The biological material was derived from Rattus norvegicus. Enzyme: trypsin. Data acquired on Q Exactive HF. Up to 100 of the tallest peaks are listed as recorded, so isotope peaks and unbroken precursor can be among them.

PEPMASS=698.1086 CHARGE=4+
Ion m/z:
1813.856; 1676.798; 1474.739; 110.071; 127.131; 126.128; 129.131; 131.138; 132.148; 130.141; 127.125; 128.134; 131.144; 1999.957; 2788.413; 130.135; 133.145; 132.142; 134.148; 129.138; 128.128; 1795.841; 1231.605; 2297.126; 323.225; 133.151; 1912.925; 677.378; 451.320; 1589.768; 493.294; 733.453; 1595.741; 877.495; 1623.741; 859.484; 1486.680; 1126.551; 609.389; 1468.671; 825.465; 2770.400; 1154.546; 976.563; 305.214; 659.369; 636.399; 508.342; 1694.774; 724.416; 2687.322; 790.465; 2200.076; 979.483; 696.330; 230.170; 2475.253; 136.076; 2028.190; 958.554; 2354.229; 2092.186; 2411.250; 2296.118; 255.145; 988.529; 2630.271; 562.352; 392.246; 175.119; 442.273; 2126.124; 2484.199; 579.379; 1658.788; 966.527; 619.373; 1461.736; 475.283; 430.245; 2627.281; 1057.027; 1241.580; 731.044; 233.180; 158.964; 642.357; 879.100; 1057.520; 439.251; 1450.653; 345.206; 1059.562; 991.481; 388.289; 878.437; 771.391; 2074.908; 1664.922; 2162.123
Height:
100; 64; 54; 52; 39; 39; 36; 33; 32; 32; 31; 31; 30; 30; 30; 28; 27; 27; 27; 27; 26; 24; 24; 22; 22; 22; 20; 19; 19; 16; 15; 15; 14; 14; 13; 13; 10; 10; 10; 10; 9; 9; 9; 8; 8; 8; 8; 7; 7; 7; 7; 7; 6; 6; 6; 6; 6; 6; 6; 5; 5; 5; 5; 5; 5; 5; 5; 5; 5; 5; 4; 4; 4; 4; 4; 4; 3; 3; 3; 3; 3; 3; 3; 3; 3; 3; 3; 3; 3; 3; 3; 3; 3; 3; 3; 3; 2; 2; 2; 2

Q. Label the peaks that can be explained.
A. 175.119 y1, 1231.605 y11, 1474.739 y13, 1589.768 y14, 1676.798 y15, 1813.856 y16, 1912.925 y17, 1999.957 y18, 1057.027 y19(2+), 2200.076 y20, 2297.126 y21, 392.246 b1, 493.294 b2, 677.378 b4, 790.465 b5, 877.495 b6, 976.563 b7, 731.044 b18(3+), 255.145 y2-NH3, 1658.788 y15-H2O, 1795.841 y16-H2O, 991.481 y18-H2O(2+), 475.283 b2-H2O, 659.369 b4-H2O, 859.484 b6-H2O, 958.554 b7-H2O, 771.391 b12-NH3(2+), 562.352 a3, 110.071 immonium H, 136.076 immonium Y, 305.214 intact tag, 126.128 reporter ion, 127.125 reporter ion, 127.131 reporter ion, 128.128 reporter ion, 128.134 reporter ion, 129.131 reporter ion, 129.138 reporter ion, 130.135 reporter ion, 130.141 reporter ion, 131.138 reporter ion, 131.144 reporter ion, 132.142 reporter ion, 132.148 reporter ion, 133.145 reporter ion, 133.151 reporter ion, 134.148 reporter ion, 1057.520 y19(2+)+i

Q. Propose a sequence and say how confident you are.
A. [TMTpro]-STPSLSVHSDSRPPSSTYQQAPR (0.99)